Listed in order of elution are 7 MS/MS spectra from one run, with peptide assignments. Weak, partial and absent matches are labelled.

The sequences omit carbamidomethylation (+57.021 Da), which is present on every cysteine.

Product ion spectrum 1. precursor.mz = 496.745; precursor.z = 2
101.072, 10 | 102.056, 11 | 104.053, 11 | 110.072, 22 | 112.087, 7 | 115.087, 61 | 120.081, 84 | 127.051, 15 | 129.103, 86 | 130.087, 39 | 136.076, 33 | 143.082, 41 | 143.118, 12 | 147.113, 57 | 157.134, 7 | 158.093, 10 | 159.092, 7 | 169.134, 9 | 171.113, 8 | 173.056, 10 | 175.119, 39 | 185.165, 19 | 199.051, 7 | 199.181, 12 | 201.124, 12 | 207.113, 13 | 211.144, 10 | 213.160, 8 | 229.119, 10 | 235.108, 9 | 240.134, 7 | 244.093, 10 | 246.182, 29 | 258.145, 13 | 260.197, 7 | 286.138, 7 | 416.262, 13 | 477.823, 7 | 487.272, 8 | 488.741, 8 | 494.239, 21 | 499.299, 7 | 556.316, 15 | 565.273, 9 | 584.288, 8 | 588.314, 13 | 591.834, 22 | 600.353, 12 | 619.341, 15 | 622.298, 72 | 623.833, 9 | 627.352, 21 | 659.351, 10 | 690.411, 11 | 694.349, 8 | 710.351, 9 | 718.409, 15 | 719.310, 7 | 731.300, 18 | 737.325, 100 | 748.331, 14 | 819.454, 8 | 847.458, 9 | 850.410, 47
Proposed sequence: (carb)-VIDGATMSR - confident
Mods: carbamylation on the N-terminus; Elemental formula: C39H69N13O15S; Monoisotopic mass: 991.4757 Da; Matched intensity: 35%; From protein: Lipoamide acyltransferase component of branched-chain alpha-keto acid dehydrogenase complex, mitochondrial (DBT, P11182); Position in protein: 454-462
Interpreted peaks:
104.05: immonium M
112.09: immonium R-NH3
115.09: a1
143.08: b1
158.09: y1-NH3
175.12: y1
244.09: internal DGA
286.14: internal IDG
494.24: y4
565.27: y5
622.30: y6
719.31: y7-H2O
737.33: y7
850.41: y8

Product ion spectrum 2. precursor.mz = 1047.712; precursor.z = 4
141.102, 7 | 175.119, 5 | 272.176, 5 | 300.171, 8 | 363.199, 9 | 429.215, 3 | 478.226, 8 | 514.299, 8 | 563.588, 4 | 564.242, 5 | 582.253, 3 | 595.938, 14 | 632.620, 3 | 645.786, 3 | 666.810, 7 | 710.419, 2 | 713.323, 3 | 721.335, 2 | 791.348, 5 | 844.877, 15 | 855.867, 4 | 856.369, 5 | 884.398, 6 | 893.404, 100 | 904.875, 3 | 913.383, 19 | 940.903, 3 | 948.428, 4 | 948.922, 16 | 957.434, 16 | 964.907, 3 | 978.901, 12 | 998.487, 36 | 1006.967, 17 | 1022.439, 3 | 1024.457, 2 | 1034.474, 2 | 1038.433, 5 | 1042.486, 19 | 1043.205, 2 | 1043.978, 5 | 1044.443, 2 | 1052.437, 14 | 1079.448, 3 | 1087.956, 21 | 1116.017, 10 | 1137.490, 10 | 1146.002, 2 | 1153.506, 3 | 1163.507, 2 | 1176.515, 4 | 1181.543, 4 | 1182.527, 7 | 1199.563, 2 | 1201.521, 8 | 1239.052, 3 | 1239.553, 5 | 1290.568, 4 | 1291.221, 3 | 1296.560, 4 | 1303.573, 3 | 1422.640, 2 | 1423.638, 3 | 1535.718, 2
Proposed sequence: LWEQSGHWEHYQEDMFAVQPPGSDRPPSSQSDDSTR selected as M+1 - probable
Mods: none; Elemental formula: C180H256N52O63S; Monoisotopic mass: 4185.8147 Da; Matched intensity: 77%; From protein: Threonine--tRNA ligase, mitochondrial (TARS2, Q9BW92); Position in protein: 361-396
Interpreted peaks:
175.12: y1
272.18: a2
300.17: b2
363.20: y3
429.22: b3
478.23: y4
563.59: y16+++
595.94: y17+++
645.79: b10++
666.81: y12++
791.35: b12++
844.88: y16++
855.87: b13++
856.37: b13++ iso1
884.40: y17-H2O++
893.40: y17++
904.88: b14-NH3++
913.38: b14++
948.43: y18-H2O++
948.92: y18-NH3++
957.43: y18++
978.90: b15++
1006.97: y19++
1024.46: b8
1042.49: y20++
1043.21: precursor-NH3++++
1052.44: b16++
1087.96: b17++
1116.02: y21++
1137.49: b18++
1153.51: b9
1176.52: y11
1181.54: y22++
1201.52: b19++
1239.05: y23++
1239.55: y23++ iso1
1290.57: b10
1296.56: y34+++
1303.57: y24++

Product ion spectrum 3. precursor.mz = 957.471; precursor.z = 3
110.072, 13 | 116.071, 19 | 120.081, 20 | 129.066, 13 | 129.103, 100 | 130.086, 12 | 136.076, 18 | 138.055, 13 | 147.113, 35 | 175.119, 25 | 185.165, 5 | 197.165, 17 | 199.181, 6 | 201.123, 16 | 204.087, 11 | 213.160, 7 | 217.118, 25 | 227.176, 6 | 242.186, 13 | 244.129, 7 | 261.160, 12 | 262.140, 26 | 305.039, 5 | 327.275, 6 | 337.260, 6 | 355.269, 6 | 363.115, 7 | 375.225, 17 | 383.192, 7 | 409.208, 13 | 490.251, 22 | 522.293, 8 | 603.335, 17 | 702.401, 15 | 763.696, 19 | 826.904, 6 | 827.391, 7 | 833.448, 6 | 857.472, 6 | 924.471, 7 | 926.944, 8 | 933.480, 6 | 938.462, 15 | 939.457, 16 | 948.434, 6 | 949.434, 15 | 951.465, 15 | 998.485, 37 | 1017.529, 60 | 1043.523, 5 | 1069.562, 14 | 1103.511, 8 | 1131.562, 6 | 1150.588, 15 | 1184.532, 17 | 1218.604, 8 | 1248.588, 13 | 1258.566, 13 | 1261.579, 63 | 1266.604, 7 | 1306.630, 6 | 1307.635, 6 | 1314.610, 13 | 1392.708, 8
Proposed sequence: KILFYNDEQDKEQSNPSMVLDIDK selected as M+1 - probable
Mods: none; Elemental formula: C125H197N31O44S; Monoisotopic mass: 2868.3851 Da; Matched intensity: 48%; From protein: Rho-associated protein kinase 1 (ROCK1, Q13464); Position in protein: 1149-1172
Interpreted peaks:
120.08: immonium F
129.10: y1-H2O
130.09: y1-NH3
136.08: immonium Y
147.11: y1
242.19: b2
244.13: y2-H2O
262.14: y2
327.28: a3
337.26: b3-H2O
355.27: b3
375.23: y3
490.25: y4
603.34: y5
702.40: y6
833.45: y7
926.94: b15++
951.47: precursor-NH3+++
1017.53: y9
1131.56: y10
1184.53: y20++
1218.60: y11
1248.59: b10-H2O
1266.60: b10
1314.61: y22++

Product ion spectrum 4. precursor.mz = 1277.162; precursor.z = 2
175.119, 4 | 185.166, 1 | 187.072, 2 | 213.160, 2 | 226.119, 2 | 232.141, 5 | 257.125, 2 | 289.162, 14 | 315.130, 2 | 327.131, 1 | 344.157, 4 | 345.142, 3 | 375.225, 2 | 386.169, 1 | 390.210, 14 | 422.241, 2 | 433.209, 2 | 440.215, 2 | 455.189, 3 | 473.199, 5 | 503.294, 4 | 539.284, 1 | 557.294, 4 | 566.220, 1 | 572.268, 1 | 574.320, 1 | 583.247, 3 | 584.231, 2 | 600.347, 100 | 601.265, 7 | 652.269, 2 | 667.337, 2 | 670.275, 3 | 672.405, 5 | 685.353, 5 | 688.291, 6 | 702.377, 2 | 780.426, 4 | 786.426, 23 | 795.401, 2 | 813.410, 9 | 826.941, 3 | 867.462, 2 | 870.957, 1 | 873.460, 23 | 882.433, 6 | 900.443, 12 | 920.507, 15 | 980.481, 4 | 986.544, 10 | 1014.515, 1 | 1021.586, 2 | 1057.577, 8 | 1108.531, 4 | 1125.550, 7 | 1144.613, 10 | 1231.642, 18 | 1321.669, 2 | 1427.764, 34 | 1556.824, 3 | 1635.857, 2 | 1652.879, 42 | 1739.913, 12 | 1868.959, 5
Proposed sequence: IVSAGEQQSPQPVSSALSWPITGGR selected as M+1 - probable
Mods: none; Elemental formula: C111H178N32O37; Monoisotopic mass: 2551.3031 Da; Matched intensity: 83%; From protein: Lethal(2) giant larvae protein homolog 1 (LLGL1, Q15334); Position in protein: 412-436
Interpreted peaks:
175.12: y1
185.17: a2
187.07: internal GE
213.16: b2
226.12: internal PQ
232.14: y2
257.13: internal QQ
289.16: y3
315.13: internal GEQ
344.16: internal QQS
345.14: internal SAGE
386.17: internal EQQ
390.21: y4
422.24: internal PQPV
473.20: internal EQQS
503.29: y5
539.28: b6-H2O
557.29: b6
600.35: y6
667.34: b7-H2O
685.35: b7
786.43: y7
795.40: b8-H2O
813.41: b8
826.94: y16++
873.46: y8
882.43: b9-H2O
900.44: b9
986.54: y9
1057.58: y10
1108.53: b11-NH3
1125.55: b11
1144.61: y11
1231.64: y12
1321.67: b13
1427.76: y14
1635.86: y16-NH3
1652.88: y16
1739.91: y17

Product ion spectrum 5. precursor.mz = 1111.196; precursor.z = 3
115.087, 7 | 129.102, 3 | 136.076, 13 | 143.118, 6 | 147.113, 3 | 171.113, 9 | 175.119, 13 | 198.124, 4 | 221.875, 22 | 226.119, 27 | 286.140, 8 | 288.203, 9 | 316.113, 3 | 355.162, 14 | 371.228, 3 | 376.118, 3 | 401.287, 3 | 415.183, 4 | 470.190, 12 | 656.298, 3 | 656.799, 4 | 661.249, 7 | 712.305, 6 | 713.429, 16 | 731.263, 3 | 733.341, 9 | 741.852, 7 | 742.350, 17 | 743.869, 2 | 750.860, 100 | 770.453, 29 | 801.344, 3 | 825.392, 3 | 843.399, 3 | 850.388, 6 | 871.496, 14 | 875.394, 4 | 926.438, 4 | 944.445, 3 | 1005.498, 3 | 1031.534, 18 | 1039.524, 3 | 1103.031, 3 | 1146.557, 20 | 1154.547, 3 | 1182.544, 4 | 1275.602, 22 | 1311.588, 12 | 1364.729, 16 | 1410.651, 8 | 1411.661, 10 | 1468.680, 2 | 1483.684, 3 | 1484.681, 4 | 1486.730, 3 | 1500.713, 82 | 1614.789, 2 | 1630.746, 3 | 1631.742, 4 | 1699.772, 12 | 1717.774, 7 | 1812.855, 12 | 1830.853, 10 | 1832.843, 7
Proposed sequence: VADEMDLTLGHEVGYSIPQEDCTGPNTLLR selected as M+1 - probable
Mods: only the fixed ones; Elemental formula: C141H224N38O51S2; Monoisotopic mass: 3329.5544 Da; Matched intensity: 83%; From protein: ATP-dependent RNA helicase homolog DQX1 (DQX1, Q8TE96); Position in protein: 115-144
Interpreted peaks:
136.08: immonium Y
143.12: a2
171.11: b2
175.12: y1
198.12: internal PQ-CO
226.12: internal PQ
286.14: b3
288.20: y2
316.11: internal ADE
355.16: internal PQE
376.12: internal DEM
401.29: y3
415.18: b4
470.19: internal PQED
656.30: b12++
656.80: b12++ iso1
661.25: b6
713.43: y6
731.26: internal PQEDCT
741.85: y13-H2O++
742.35: y13-NH3++
750.86: y13++
770.45: y7
850.39: b16-H2O++
871.50: y8
1031.53: y9
1146.56: y10
1154.55: a11
1182.54: b11
1275.60: y11
1311.59: b12
1410.65: b13
1411.66: b13 iso1
1483.68: y13-NH3
1484.68: y13-NH3 iso1
1500.71: y13
1630.75: b15
1631.74: b15 iso1
1699.77: b16-H2O
1717.77: b16
1812.86: b17-H2O
1830.85: b17

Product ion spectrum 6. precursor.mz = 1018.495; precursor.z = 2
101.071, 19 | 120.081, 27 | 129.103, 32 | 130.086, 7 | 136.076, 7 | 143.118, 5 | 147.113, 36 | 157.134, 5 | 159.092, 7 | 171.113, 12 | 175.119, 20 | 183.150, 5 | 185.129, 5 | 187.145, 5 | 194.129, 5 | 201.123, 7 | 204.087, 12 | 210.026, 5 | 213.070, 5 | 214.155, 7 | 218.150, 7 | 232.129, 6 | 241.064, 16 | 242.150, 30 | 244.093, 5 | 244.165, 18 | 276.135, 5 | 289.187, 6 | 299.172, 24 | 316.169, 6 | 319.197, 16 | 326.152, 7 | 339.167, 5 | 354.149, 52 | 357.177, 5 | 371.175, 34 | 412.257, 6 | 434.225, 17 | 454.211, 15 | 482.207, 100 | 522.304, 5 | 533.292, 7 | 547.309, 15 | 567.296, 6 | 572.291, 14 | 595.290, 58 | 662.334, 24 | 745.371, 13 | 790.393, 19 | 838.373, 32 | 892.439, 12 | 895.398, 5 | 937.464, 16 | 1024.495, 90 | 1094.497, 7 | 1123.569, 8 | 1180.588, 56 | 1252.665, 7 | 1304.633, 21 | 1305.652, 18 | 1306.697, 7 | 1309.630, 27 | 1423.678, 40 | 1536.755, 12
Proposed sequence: CPIQLNEGVSFQDLDTAK selected as M+1 - probable
Mods: only the fixed ones; Elemental formula: C87H139N23O31S; Monoisotopic mass: 2033.9728 Da; Matched intensity: 67%; From protein: RAB7A-interacting MON1-CCZ1 complex subunit 1 (RIMOC1, A6NDU8); Position in protein: 179-196
Interpreted peaks:
101.07: immonium Q
120.08: immonium F
129.10: y1-H2O
130.09: y1-NH3
147.11: y1
201.12: y2-NH3
214.16: internal IQ-CO
218.15: y2
242.15: internal IQ
244.09: internal NE
276.14: internal FQ
319.20: y3
339.17: internal LNE-H2O
357.18: internal LNE
371.18: b3
434.23: y4
482.21: b4-NH3
547.31: y5
595.29: b5-NH3
662.33: y6
790.39: y7
838.37: b7-NH3
895.40: b8-NH3
937.46: y8
1024.50: y9
1123.57: y10
1180.59: y11
1309.63: y12
1423.68: y13
1536.76: y14

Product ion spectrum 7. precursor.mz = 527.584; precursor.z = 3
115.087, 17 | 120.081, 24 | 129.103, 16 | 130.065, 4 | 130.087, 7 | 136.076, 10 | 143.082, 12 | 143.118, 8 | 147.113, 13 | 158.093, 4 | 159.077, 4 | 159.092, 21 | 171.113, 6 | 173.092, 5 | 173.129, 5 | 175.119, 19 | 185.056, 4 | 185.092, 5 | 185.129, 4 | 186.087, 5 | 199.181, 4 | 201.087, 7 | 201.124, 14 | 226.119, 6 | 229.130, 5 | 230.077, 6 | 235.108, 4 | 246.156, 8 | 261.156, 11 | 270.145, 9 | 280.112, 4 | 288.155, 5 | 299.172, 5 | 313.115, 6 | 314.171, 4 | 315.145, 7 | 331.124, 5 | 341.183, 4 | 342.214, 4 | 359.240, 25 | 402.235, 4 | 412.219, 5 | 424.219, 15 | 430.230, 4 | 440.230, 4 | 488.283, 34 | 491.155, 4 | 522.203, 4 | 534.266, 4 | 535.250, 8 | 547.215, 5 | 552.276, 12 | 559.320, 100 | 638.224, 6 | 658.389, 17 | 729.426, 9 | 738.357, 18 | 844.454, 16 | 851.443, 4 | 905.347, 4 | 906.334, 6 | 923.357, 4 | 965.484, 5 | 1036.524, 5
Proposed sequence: N(deam)NTCFVDAVAELAR - possible; NN(deam)TCFVDAVAELAR - possible
The fragments leave the site open.
From protein: Protein-arginine deiminase type-3 (PADI3, Q9ULW8); Position in protein: 315-328
Interpreted peaks under the best match:
120.08: immonium F
143.12: internal AV-CO
158.09: y1-NH3
171.11: internal AV
173.09: internal AE-CO
175.12: y1
185.13: internal LA
201.09: internal AE
229.13: y2-NH3
230.08: b2
246.16: y2
313.12: b3-H2O
314.17: internal AEL
331.12: b3
342.21: y3-NH3
359.24: y3
488.28: y4
491.16: b4
522.20: internal CFVD
559.32: y5
638.22: b5
658.39: y6
729.43: y7
844.45: y8
905.35: b8-H2O
906.33: b8-NH3
923.36: b8
Probably mixed in: AASSLLANLWQYNK, 3+, precursor 526.95. Ions: b2 143.08, y1 147.11, y2 261.16, y3 424.22, b5 430.23, y4 552.28, y5 738.36, y6 851.44, y7 965.48, y8 1036.52

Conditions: The analysed material came from Homo sapiens. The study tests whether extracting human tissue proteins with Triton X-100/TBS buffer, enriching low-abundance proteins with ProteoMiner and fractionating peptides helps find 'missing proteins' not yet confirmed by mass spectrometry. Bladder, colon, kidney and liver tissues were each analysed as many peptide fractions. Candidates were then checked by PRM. Sample conditions: material: bladder tissue; method: LC-MS/MS, Q Exactive HF. Peptides were produced with trypsin as the protease. Fragmented using HCD.